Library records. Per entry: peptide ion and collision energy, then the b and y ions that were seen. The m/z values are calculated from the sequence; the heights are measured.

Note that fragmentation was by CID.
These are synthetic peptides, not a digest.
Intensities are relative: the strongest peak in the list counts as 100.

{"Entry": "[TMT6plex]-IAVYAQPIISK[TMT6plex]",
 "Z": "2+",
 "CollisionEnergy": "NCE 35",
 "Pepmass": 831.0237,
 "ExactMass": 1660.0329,
 "mass_to_charge": [343.254,376.276,414.291,463.308,513.360,576.392,676.423,689.476,747.460,786.529,875.519,914.587,972.572,985.624,1085.656,1148.688,1198.740,1247.756,1285.772,1318.793],
 "int": [17.0,9.0,31.0,20.0,39.0,14.0,35.0,4.0,35.0,100.0,60.0,14.0,1.0,31.0,7.0,40.0,7.0,13.0,3.0,21.0],
 "label": ["b1","y1","b2","y2","b3","y3","b4","y4","b5","y5","b6","y6","b7","y7","b8","y8","b9","y9","b10","y10"]}

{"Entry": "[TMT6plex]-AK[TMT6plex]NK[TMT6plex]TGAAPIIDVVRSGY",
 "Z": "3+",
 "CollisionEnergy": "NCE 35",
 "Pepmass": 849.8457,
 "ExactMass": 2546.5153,
 "mass_to_charge": [482.236,565.387,581.304,595.332,615.911,630.851,644.421,658.465,680.373,715.458,763.985,772.508,795.400,820.527,877.069,888.514,908.484,934.582,945.536,984.116,1021.568,1033.651,1118.620,1124.165,1129.766,1189.658,1260.695,1317.716,1358.872,1418.764,1429.909],
 "int": [2.0,6.0,2.0,1.0,4.0,2.0,10.0,3.0,83.0,47.0,3.0,3.0,30.0,13.0,7.0,2.0,4.0,100.0,3.0,10.0,2.0,6.0,31.0,4.0,1.0,8.0,2.0,5.0,1.0,3.0,2.0],
 "label": ["y4","b4++","y5","y11++","b5++","y12++","b6++","b2","y6","b8++","b9++","b3","y7","b10++","b11++","y15++","y8","b12++","y16++","b13++","y9","b14++","y10","y17++","b4","y11","y12","y13","b7","y14","b8"]}

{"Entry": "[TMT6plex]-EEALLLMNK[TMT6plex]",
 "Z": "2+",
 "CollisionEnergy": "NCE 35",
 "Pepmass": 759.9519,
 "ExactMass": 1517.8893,
 "mass_to_charge": [359.213,376.276,488.255,490.319,559.292,621.359,672.377,734.443,785.461,847.527,898.545,960.611,1029.585,1031.648,1143.628,1160.691],
 "int": [23.0,26.0,59.0,44.0,58.0,98.0,94.0,94.0,100.0,60.0,90.0,35.0,25.0,50.0,15.0,26.0],
 "label": ["b1","y1","b2","y2","b3","y3","b4","y4","b5","y5","b6","y6","b7","y7","b8","y8"]}

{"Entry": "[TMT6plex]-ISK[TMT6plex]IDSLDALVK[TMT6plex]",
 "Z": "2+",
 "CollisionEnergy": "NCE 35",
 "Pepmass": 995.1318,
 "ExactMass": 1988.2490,
 "mass_to_charge": [343.254,376.276,430.286,444.292,475.344,545.321,588.428,659.465,665.903,701.421,757.963,774.492,780.492,787.544,807.498,824.008,887.576,900.628,974.608,1015.655,1089.635,1102.687,1202.719,1215.771,1330.798,1401.835,1514.919,1559.977,1613.988,1647.009],
 "int": [3.0,32.0,2.0,46.0,16.0,23.0,9.0,80.0,20.0,12.0,22.0,10.0,5.0,17.0,8.0,20.0,6.0,12.0,63.0,89.0,15.0,6.0,12.0,9.0,100.0,12.0,21.0,3.0,31.0,11.0],
 "label": ["b1","y1","b2","y6++","y2","y8++","y3","y4","b8++","b9++","b10++","y5","y10++","b3","b11++","y11++","y6","b4","y7","b5","y8","b6","y9","b7","b8","b9","b10","y10","b11","y11"]}

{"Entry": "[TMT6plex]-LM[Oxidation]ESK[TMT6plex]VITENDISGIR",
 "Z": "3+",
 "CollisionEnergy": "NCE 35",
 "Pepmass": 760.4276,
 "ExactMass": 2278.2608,
 "mass_to_charge": [545.341,581.849,638.391,830.975,867.971,996.540,1004.501,1053.082,1063.622],
 "int": [71.4,14.3,28.6,14.3,100.0,14.3,28.6,14.3,14.3],
 "label": ["y5","b6++","b7++","y13++","b11++","b14++","y9","b15++","b5"]}

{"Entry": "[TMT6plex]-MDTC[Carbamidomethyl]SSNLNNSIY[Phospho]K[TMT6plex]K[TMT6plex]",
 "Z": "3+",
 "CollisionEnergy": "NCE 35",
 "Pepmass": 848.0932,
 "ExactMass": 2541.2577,
 "mass_to_charge": [361.211,367.270,376.276,476.238,488.785,545.327,577.285,588.843,645.865,702.886,733.534,737.316,759.428,816.450,824.348,859.966,903.482,911.380,976.563,1025.423,1034.021,1084.002,1089.647,1091.534,1138.507,1176.679,1252.550,1366.593,1453.625],
 "int": [1.0,1.0,7.0,10.0,2.0,3.0,1.0,8.0,7.0,6.0,2.0,3.0,4.0,100.0,6.0,2.0,2.0,3.0,4.0,10.0,7.0,6.0,3.0,3.0,6.0,5.0,4.0,5.0,1.0],
 "label": ["b1","y2++","y1","b2","y3++","y4++","b3","y5++","y6++","y7++","y2","b4","y8++","y9++","b5","y10++","y11++","b6","y3","b7","y13++","b14++","y4","y14++","b8","y5","b9","b10","b11"]}

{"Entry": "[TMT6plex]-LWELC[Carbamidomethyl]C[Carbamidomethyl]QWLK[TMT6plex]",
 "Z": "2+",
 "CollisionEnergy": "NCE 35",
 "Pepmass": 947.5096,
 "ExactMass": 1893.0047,
 "mass_to_charge": [343.254,376.276,482.268,489.360,529.334,562.283,618.825,658.376,675.439,683.346,771.460,776.386,803.498,931.491,963.528,1091.521,1123.559,1219.580,1236.643,1365.686,1405.659,1518.744,1551.765],
 "int": [34.0,54.0,1.0,36.0,32.0,2.0,2.0,100.0,40.0,2.0,53.0,8.0,25.0,32.0,26.0,11.0,68.0,42.0,79.0,47.0,37.0,44.0,60.0],
 "label": ["b1","y1","y5++","y2","b2","y6++","y7++","b3","y3","y8++","b4","y9++","y4","b5","y5","b6","y6","b7","y7","y8","b8","b9","y9"]}

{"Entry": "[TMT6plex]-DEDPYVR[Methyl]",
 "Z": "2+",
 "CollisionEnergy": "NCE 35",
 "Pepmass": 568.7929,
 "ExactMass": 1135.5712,
 "mass_to_charge": [189.135,288.203,345.197,474.240,548.319,589.267,663.346,686.319,849.383,948.451],
 "int": [6.0,1.0,6.0,8.0,87.0,100.0,2.0,2.0,4.0,3.0],
 "label": ["y1","y2","b1","b2","y4","b3","y5","b4","b5","b6"]}

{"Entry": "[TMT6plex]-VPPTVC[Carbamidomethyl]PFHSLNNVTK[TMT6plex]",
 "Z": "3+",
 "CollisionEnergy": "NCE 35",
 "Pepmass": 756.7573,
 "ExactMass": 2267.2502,
 "mass_to_charge": [329.239,376.276,459.285,477.323,571.330,576.392,624.392,632.839,644.864,676.355,690.435,693.391,723.460,732.897,773.406,789.919,804.478,822.940,846.940,873.464,883.491,896.474,917.562,921.990,946.998,970.517,980.544,1004.594,1127.612,1141.653,1264.671,1385.774],
 "int": [27.0,18.0,1.0,27.0,14.0,10.0,3.0,19.0,2.0,17.0,15.0,14.0,19.0,7.0,4.0,15.0,24.0,2.0,15.0,3.0,21.0,20.0,13.0,4.0,3.0,100.0,1.0,23.0,14.0,4.0,1.0,1.0],
 "label": ["b1","y1","y6++","y2","y8++","y3","b4","b9++","y9++","b10++","y4","y10++","b5","b11++","y11++","b12++","y5","y12++","b13++","y13++","b6","b14++","y6","y14++","b15++","y15++","b7","y7","b8","y8","b9","y10"]}

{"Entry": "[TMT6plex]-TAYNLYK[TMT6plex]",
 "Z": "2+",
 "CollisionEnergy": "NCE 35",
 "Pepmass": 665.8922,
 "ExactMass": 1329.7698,
 "mass_to_charge": [331.218,376.276,383.737,402.255,539.339,565.318,652.423,679.361,766.466,792.445,929.529,955.509,1000.567],
 "int": [47.0,75.0,9.0,64.0,100.0,57.0,65.0,67.0,78.0,73.0,75.0,58.0,77.0],
 "label": ["b1","y1","y4++","b2","y2","b3","y3","b4","y4","b5","y5","b6","y6"]}

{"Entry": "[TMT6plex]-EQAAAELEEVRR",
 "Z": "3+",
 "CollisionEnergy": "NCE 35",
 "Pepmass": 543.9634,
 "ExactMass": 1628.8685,
 "mass_to_charge": [175.119,215.648,280.169,331.220,344.690,359.213,401.233,430.288,465.754,487.271,501.272,536.791,558.308,559.331,572.309,629.346,636.339,688.374,700.383,728.386,801.458,829.425,930.500,942.509,1001.537,1071.552,1072.575,1200.595,1299.663],
 "int": [17.0,20.0,19.0,6.0,7.0,7.0,100.0,8.0,5.0,12.0,6.0,2.0,23.0,12.0,5.0,37.0,19.0,10.0,35.0,59.0,6.0,61.0,1.0,6.0,1.0,8.0,4.0,7.0,1.0],
 "label": ["y1","y3++","y4++","y2","y5++","b1","y6++","y3","y7++","b2","y8++","y9++","b3","y4","y10++","b4","y11++","y5","b5","b11++","y6","b6","y7","b7","y8","b8","y9","b9","b10"]}

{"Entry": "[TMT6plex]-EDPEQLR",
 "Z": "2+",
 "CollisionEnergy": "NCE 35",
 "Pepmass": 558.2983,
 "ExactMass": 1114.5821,
 "mass_to_charge": [175.119,359.213,416.262,474.240,571.292,642.357,700.335,757.384,828.394,941.478],
 "int": [2.0,4.0,7.0,95.0,1.0,100.0,8.0,2.0,5.0,3.0],
 "label": ["y1","b1","y3","b2","b3","y5","b4","y6","b5","b6"]}